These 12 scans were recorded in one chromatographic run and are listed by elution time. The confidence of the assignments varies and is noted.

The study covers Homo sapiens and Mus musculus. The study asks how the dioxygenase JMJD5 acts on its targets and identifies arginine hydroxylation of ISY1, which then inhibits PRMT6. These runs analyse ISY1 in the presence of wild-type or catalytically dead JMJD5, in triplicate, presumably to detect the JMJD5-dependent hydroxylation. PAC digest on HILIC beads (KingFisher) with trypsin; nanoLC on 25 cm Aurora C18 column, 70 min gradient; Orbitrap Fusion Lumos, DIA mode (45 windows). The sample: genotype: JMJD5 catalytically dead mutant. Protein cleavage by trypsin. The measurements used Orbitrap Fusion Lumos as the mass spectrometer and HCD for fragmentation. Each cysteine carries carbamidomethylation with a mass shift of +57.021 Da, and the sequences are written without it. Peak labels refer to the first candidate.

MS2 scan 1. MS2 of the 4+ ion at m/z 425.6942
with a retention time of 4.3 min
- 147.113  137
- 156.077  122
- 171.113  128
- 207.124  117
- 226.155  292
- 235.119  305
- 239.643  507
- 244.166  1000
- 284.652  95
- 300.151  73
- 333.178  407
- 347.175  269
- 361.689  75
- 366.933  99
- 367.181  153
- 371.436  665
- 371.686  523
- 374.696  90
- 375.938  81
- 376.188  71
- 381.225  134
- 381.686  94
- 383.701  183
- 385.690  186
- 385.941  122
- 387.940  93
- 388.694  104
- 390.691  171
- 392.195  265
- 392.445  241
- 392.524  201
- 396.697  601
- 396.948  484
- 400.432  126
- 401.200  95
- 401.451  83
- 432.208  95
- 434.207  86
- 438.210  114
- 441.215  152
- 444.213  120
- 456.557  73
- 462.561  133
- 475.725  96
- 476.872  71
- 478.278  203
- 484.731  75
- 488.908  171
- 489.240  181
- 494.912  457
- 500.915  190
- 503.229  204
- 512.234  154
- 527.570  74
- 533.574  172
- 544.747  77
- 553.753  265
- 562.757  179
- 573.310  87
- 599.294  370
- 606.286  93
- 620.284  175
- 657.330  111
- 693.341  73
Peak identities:
- 147.113: y1 +K
- 244.166: y2 +P
- 381.225: y3 +H
- 478.278: y4 +P
- 239.643: y4^2
- 533.574: y14^3
- 400.432: y14^4
- 657.330: b6
- 441.215: b8^2 +HS
- 484.731: b9^2 +S
- 226.155: y2-H2O
- 388.694: b7-H2O^2
- 432.208: b8-H2O^2
- 475.725: b9-H2O^2
- 562.757: b11-H3PO4^2
- 171.113: a2
- 401.200: precursor-H3PO4^4
- 693.341: internal-PSRQSH
- 401.451: precursor-H3PO4^4 iso1
Peptide candidates:
1) TPSRQSHSSSS[+79.9663]PHPK - weak, 45%
2) TPSRQSHSSS[+79.9663]SPHPK - very weak, 15%
3) TPSRQSHSS[+79.9663]SSPHPK - very weak, 15%
4) TPSRQSHS[+79.9663]SSSPHPK - very weak, 15%
These differ only in where the modification sits.
Protein: Serine/arginine repetitive matrix protein 2 (SRRM2, Q9UQ35) | Species: Homo sapiens

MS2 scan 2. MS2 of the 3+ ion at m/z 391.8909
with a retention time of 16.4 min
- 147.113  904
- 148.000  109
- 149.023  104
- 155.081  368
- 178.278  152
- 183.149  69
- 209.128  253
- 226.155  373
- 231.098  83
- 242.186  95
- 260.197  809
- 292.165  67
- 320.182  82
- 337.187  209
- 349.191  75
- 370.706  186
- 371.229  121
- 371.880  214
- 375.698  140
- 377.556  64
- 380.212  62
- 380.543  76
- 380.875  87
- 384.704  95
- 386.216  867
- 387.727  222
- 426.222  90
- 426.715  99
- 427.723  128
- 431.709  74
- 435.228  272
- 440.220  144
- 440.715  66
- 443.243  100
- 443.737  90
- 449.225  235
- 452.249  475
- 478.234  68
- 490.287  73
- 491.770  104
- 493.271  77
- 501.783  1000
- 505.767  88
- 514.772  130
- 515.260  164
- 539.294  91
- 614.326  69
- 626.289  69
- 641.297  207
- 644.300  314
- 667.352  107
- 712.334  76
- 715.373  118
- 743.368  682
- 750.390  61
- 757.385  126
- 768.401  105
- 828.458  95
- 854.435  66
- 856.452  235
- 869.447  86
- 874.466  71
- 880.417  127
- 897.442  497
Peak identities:
- 147.113: y1 +K
- 260.197: y2 +L
- 490.287: y4 +TE
- 387.727: y6^2 +RQ
- 452.249: y7^2 +E
- 501.783: y8^2 +V
- 242.186: y2-H2O
- 371.229: y3-H2O
- 443.243: y7-H2O^2
- 443.737: y7-NH3^2
- 493.271: y8-NH3^2
- 539.294: b4-NH3
- 667.352: b5-NH3
- 768.401: b6-NH3
- 384.704: b6-NH3^2
- 897.442: b7-NH3
- 449.225: b7-NH3^2
- 505.767: b8-NH3^2
- 386.216: precursor-NH3^3
- 231.098: internal-TE
- 515.260: internal-ERQT
Peptide candidates:
1) [+43.0058]-KVERQTELK - strong, 90%
Molecular formula: C49H88N16O17 | Matched intensity: 50% | Backbone bonds with an ion: 6 of 8

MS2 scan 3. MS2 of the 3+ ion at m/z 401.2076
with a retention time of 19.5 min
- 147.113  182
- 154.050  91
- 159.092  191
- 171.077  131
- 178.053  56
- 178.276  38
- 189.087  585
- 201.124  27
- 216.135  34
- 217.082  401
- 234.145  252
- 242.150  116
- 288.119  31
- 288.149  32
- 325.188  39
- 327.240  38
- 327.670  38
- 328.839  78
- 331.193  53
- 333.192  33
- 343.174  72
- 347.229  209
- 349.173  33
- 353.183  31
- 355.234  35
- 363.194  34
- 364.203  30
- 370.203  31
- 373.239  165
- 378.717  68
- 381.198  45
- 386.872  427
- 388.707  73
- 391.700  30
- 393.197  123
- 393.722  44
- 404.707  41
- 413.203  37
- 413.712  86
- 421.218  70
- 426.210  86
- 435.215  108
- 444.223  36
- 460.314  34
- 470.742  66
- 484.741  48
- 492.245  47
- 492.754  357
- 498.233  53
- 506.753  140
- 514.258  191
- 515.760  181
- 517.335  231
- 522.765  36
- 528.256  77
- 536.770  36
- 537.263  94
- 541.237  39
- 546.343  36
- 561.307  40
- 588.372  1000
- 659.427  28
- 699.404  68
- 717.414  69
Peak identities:
- 147.113: y1 +K
- 333.192: y2 +W
- 331.193: y5^2 +RAT
- 388.707: y6^2 +D
- 426.210: b3 +[+43.0058]-PRE
- 541.237: b4 +D
- 349.173: b5^2 +R
- 435.215: b7^2 +AT
- 528.256: b8^2 +W
- 444.223: y7-H2O^2
- 522.765: y8-NH3^2
- 159.092: W immonium
Peptide candidates:
1) [+43.0058]-PREDRATWK - very weak, 35%

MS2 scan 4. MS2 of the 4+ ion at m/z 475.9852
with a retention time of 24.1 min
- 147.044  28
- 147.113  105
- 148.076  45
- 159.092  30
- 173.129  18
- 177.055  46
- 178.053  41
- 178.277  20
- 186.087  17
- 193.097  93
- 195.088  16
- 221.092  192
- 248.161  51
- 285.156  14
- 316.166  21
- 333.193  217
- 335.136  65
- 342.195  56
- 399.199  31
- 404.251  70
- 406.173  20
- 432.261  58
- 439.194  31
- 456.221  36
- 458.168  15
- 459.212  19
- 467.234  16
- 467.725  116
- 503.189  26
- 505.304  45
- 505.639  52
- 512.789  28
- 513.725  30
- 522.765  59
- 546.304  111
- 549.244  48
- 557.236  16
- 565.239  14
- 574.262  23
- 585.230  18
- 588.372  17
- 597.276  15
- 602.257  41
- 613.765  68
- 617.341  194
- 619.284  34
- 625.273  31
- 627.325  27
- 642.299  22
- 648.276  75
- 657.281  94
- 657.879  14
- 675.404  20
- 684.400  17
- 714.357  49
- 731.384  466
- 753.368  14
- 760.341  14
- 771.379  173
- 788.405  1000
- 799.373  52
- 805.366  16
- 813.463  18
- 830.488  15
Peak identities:
- 147.113: y1 +K
- 248.161: y2 +T
- 404.251: y4 +GV
- 588.372: y6 +LA
- 675.404: y7 +S
- 513.725: b9^2
- 549.244: b10^2 +A
- 613.765: b11^2 +E
- 657.281: b12^2 +S
- 648.276: b12-H2O^2
Peptide candidates:
1) PSHQMSRSDAESLAGVTK - strong, 90%
Molecular formula: C77H129N25O29S | Matched intensity: 13% | Backbone bonds with an ion: 7 of 17 | Protein: Tyrosine-protein phosphatase non-receptor type 13 (PTPN13, Q12923) | Species: Homo sapiens

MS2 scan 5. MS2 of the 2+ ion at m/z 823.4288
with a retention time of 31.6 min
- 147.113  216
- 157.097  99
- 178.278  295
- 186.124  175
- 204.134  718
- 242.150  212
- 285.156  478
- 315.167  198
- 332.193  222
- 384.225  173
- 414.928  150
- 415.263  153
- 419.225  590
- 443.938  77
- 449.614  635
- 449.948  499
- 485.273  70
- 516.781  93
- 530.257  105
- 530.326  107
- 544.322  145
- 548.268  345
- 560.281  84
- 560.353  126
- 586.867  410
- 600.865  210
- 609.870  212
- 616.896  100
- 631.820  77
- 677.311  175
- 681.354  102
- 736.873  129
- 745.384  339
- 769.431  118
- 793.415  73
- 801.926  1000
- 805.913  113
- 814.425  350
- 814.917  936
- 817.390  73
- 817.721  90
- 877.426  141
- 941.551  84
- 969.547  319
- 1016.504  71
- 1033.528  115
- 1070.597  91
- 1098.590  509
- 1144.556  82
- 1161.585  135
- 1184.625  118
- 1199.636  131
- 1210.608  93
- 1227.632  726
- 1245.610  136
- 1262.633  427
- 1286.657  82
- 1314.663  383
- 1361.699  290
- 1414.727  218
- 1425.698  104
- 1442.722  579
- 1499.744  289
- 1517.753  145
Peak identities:
- 147.113: y1 +K
- 204.134: y2 +G
- 332.193: y3 +Q
- 419.225: y4 +S
- 548.268: y5 +E
- 677.311: y6 +E
- 877.426: y8 +SL
- 1033.528: y9 +R
- 1161.585: y10 +Q
- 1262.633: y11 +T
- 631.820: y11^2
- 1361.699: y12 +V
- 681.354: y12^2
- 745.384: y13^2 +Q
- 157.097: b1 +[+43.0058]-L
- 285.156: b2 +Q
- 384.225: b3 +V
- 485.273: b4 +T
- 769.431: b6 +QR
- 969.547: b8 +SL
- 1098.590: b9 +E
- 1227.632: b10 +E
- 1314.663: b11 +S
- 1442.722: b12 +Q
- 1499.744: b13 +G
- 186.124: y2-H2O
- 315.167: y3-NH3
- 530.257: y5-H2O
- 1016.504: y9-NH3
- 1144.556: y10-NH3
- 1245.610: y11-NH3
- 736.873: y13-NH3^2
- 1210.608: b10-NH3
- 1425.698: b12-NH3
- 941.551: a8
- 1070.597: a9
- 1199.636: a10
- 1414.727: a12
- 814.425: precursor-H2O^2
- 814.917: precursor-NH3^2
Peptide candidates:
1) [+43.0058]-LQVTQRSLEESQGK - strong, 90%
Molecular formula: C67H116N22O26 | Matched intensity: 67% | Backbone bonds with an ion: 12 of 13 | Protein: Hyaluronan mediated motility receptor (HMMR, O75330) | Species: Homo sapiens

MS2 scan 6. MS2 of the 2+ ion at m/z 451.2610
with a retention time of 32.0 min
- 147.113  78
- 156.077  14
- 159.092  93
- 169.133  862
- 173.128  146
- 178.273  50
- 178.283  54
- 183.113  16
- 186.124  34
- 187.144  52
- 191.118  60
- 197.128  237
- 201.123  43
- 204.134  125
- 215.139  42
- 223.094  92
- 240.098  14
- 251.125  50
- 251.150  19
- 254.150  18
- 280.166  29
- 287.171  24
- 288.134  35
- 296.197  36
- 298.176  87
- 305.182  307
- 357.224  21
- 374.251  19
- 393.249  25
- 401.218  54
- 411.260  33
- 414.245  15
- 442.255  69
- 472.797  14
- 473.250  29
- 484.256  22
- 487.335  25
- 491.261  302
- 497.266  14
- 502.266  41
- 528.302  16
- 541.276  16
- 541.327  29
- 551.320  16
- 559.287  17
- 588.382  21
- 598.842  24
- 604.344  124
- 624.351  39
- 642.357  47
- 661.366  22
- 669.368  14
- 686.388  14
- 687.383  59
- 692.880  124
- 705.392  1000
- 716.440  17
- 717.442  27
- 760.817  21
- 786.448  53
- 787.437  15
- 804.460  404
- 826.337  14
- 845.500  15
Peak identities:
- 147.113: y1 +K
- 204.134: y2 +G
- 305.182: y3 +T
- 491.261: y4 +W
- 604.344: y5 +L
- 705.392: y6 +T
- 804.460: y7 +V
- 197.128: b2 +PV
- 298.176: b3 +T
- 411.260: b4 +L
- 186.124: y2-H2O
- 287.171: y3-H2O
- 473.250: y4-H2O
- 687.383: y6-H2O
- 786.448: y7-H2O
- 787.437: y7-NH3
- 280.166: b3-H2O
- 393.249: b4-H2O
- 169.133: a2
- 442.255: precursor-H2O^2
- 173.128: internal-VT-CO
- 183.113: internal-VT-H2O
- 187.144: internal-TL-CO
- 201.123: internal-VT
- 215.139: internal-TL
- 288.134: internal-WT
- 401.218: internal-TLW
- 502.266: internal-TLWT
- 159.092: W immonium
Peptide candidates:
1) PVTLWTGK - very strong, 99%
Molecular formula: C43H68N10O11 | Matched intensity: 81% | Backbone bonds with an ion: 7 of 7

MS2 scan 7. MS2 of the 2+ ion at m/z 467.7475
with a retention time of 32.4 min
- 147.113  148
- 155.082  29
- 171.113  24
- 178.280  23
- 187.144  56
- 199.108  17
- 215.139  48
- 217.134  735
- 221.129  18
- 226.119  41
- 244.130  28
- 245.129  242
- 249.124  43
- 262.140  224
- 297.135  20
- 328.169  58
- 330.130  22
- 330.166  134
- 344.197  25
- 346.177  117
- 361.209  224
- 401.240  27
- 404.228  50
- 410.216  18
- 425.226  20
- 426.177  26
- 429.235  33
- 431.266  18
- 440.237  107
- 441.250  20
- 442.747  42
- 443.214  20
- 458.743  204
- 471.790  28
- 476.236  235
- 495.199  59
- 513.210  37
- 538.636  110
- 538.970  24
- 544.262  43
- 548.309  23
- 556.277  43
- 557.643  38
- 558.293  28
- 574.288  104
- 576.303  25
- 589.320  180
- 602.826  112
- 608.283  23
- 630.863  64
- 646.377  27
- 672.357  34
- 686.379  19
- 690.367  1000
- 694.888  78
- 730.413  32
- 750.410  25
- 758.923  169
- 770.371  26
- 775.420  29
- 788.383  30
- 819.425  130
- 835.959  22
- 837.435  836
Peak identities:
- 147.113: y1 +K
- 262.140: y2 +D
- 361.209: y3 +V
- 476.236: y4 +D
- 589.320: y5 +I
- 690.367: y6 +T
- 837.435: y7 +F
- 245.129: b2 +PF
- 346.177: b3 +T
- 574.288: b5 +ID
- 788.383: b7 +VD
- 244.130: y2-H2O
- 672.357: y6-H2O
- 819.425: y7-H2O
- 410.216: y7-H2O^2
- 328.169: b3-H2O
- 441.250: b4-H2O
- 556.277: b5-H2O
- 770.371: b7-H2O
- 217.134: a2
- 458.743: precursor-H2O^2
- 187.144: internal-TI-CO
- 215.139: internal-TI
- 221.129: internal-FT-CO
- 249.124: internal-FT
- 330.130: internal-DVD
- 330.166: internal-TID
- 429.235: internal-TIDV
- 443.214: internal-IDVD
Peptide candidates:
1) PFTIDVDK - very strong, 99%
Molecular formula: C43H67N9O14 | Matched intensity: 77% | Backbone bonds with an ion: 7 of 7

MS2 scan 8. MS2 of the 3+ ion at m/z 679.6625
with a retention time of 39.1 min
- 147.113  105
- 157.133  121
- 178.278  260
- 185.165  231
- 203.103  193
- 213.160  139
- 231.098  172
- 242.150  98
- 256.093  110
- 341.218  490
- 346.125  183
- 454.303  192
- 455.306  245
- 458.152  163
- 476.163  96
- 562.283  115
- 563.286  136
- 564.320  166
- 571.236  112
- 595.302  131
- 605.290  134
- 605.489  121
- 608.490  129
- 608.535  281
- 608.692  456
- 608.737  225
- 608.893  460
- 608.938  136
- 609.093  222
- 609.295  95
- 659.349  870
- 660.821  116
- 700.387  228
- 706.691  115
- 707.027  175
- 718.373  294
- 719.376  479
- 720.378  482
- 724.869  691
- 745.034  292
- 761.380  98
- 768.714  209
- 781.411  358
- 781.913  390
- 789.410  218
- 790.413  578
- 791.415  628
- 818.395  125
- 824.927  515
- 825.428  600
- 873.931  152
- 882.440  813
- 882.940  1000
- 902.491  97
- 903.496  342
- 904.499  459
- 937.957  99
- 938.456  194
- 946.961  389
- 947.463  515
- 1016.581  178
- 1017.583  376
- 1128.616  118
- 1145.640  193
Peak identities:
- 147.113: y1 +K
- 659.349: y10^2
- 724.869: y11^2 +M
- 781.411: y12^2 +L
- 824.927: y13^2 +S
- 882.440: y14^2 +D
- 946.961: y15^2 +E
- 476.163: b4
- 873.931: y14-NH3^2
- 937.957: y15-H2O^2
- 938.456: y15-NH3^2
- 256.093: b2-H2O
- 458.152: b4-H2O
- 571.236: b5-H2O
- 781.913: y12^2 iso1
- 825.428: y13^2 iso1
- 882.940: y14^2 iso1
- 947.463: y15^2 iso1
Peptide candidates:
1) [+43.0058]-TEDSLMPEEEFLRRNK - weak, 40%

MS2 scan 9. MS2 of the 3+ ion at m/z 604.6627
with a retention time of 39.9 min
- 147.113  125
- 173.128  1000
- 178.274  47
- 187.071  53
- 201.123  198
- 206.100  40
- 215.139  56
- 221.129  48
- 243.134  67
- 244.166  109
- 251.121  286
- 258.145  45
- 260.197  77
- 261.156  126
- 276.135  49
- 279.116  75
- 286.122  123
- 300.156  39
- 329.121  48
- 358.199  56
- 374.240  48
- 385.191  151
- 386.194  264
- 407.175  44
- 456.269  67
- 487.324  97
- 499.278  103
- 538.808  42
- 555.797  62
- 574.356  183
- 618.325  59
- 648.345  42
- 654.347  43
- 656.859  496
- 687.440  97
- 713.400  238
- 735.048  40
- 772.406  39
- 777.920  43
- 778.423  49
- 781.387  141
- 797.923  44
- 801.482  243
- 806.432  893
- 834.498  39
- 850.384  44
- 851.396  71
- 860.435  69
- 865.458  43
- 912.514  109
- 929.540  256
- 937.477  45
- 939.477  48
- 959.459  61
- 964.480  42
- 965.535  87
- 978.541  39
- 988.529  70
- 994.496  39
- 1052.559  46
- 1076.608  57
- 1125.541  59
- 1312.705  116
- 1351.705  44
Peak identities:
- 147.113: y1 +K
- 261.156: y2 +N
- 374.240: y3 +L
- 487.324: y4 +I
- 244.166: y4^2
- 860.435: y7 +EED
- 988.529: y8 +K
- 1312.705: y11 +PNL
- 656.859: y11^2
- 713.400: y12^2 +L
- 777.920: y13^2 +E
- 806.432: y14^2 +G
- 201.123: b2 +SL
- 258.145: b3 +G
- 648.345: y11-NH3^2
- 797.923: y14-NH3^2
- 173.128: a2
- 187.071: internal-GE
- 215.139: internal-EL-CO
- 243.134: internal-EL
- 300.156: internal-LGE
- 778.423: y13^2 iso1
Peptide candidates:
1) SLGELPNLKEEDILNK - very strong, 99%
Molecular formula: C79H134N20O28 | Matched intensity: 53% | Backbone bonds with an ion: 10 of 15 | Protein: HAUS augmin-like complex subunit 6 (HAUS6, Q7Z4H7) | Species: Homo sapiens

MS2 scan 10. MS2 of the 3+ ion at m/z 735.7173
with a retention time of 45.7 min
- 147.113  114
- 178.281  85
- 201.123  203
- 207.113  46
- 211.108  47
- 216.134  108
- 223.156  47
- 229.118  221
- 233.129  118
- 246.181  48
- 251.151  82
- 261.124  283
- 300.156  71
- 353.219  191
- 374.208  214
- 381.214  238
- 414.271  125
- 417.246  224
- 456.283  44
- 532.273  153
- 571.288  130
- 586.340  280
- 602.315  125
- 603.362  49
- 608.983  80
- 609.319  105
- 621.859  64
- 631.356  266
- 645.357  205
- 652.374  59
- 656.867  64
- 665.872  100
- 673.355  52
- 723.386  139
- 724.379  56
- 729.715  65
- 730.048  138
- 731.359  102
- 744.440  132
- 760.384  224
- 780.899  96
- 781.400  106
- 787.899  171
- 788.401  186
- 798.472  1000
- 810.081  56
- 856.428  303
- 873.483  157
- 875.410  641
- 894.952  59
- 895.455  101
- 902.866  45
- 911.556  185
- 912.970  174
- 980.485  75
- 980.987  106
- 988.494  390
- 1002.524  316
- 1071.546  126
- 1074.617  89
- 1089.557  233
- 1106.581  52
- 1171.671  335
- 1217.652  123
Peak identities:
- 147.113: y1 +K
- 246.181: y2 +V
- 417.246: y4 +GN
- 532.273: y5 +D
- 645.357: y6 +I
- 760.384: y7 +D
- 875.410: y8 +D
- 988.494: y9 +I
- 602.315: y11^2 +SK
- 731.359: y13^2 +EE
- 787.899: y14^2 +I
- 856.428: y15^2 +H
- 912.970: y16^2 +L
- 211.108: b2 +LN[-17.0265]
- 381.214: b4 +GI
- 631.356: b6 +LH
- 744.440: b7 +I
- 873.483: b8 +E
- 1002.524: b9 +E
- 1089.557: b10 +S
- 1217.652: b11 +K
- 665.872: b12^2 +I
- 723.386: b13^2 +D
- 780.899: b14^2 +D
- 894.952: b16^2 +ID
- 980.485: b18^2 +GN
- 1071.546: b10-H2O
- 656.867: b12-H2O^2
- 353.219: a4
- 603.362: a6
- 729.715: precursor-H2O^3
- 730.048: precursor-NH3^3
- 201.123: internal-ID-CO
- 216.134: internal-SK
- 223.156: internal-LH-CO
- 229.118: internal-ID
- 251.151: internal-LH
- 781.400: b14^2 iso1
- 788.401: y14^2 iso1
- 895.455: b16^2 iso1
- 980.987: b18^2 iso1
Peptide candidates:
1) LN[-17.0265]GILHIEESKIDDIDGNVK - moderate, 70%

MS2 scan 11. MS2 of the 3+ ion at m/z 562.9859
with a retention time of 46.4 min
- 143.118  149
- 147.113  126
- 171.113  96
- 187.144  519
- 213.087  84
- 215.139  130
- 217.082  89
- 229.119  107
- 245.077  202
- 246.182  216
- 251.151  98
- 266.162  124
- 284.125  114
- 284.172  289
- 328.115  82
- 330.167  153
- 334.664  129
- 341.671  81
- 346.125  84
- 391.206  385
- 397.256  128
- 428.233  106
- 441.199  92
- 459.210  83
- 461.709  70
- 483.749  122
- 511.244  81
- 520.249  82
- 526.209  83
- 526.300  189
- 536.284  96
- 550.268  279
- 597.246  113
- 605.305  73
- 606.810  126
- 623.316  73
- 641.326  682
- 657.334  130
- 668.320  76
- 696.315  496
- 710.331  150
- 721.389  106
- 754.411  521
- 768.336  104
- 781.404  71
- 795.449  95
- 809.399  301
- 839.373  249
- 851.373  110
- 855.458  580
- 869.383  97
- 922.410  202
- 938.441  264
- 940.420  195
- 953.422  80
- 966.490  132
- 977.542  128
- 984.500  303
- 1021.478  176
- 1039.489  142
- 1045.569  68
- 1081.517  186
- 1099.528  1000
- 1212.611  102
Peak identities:
- 147.113: y1 +K
- 246.182: y2 +V
- 977.542: y8
- 795.449: y14^2
- 284.125: b3 +PGE
- 721.389: b13^2
Peptide candidates:
1) PGELSLLSYIRPDVK - very weak, 35%

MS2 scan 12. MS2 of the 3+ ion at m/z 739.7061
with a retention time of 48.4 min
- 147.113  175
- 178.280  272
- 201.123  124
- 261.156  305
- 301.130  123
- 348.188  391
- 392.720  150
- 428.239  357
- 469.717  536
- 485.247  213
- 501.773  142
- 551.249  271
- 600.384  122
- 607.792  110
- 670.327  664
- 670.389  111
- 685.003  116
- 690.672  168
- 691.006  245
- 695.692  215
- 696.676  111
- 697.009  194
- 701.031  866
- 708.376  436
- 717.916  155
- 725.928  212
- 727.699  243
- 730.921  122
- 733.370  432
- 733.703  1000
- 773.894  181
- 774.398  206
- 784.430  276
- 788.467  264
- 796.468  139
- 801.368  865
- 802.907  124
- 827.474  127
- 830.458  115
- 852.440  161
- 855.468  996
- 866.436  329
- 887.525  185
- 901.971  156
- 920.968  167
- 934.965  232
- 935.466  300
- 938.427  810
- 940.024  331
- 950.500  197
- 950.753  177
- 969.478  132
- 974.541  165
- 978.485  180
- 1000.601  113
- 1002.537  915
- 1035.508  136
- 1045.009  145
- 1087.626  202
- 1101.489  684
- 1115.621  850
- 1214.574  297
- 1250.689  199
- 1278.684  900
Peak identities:
- 147.113: y1 +K
- 261.156: y2 +N
- 348.188: y3 +S
- 485.247: y4 +H
- 670.327: y6 +GQ
- 801.368: y7 +M
- 938.427: y8 +H
- 469.717: y8^2
- 1101.489: y9 +Y
- 551.249: y9^2
- 1214.574: y10 +L
- 607.792: y10^2
- 701.031: y18^3
- 670.389: b6
- 784.430: b7 +N
- 392.720: b7^2
- 855.468: b8 +A
- 428.239: b8^2
- 1002.537: b9 +F
- 501.773: b9^2
- 1115.621: b10 +L
- 1278.684: b11 +Y
- 708.376: b12^2 +H
- 773.894: b13^2 +M
- 866.436: b15^2 +GQ
- 934.965: b16^2 +H
- 978.485: b17^2 +S
- 1035.508: b18^2 +N
- 969.478: b17-H2O^2
- 201.123: a2
- 827.474: a8
- 974.541: a9
- 1087.626: a10
- 1250.689: a11
- 733.370: precursor-H2O^3
- 733.703: precursor-NH3^3
- 301.130: internal-YH
- 774.398: b13^2 iso1
- 935.466: b16^2 iso1
Peptide candidates:
1) DLRATLNAFLYHMGQHSNK with an M+1 precursor - very strong, 99%
Molecular formula: C97H150N30O28S | Matched intensity: 78% | Backbone bonds with an ion: 13 of 18 | Protein: ATPase family AAA domain-containing protein 3B (ATAD3B, Q5T9A4) | Species: Homo sapiens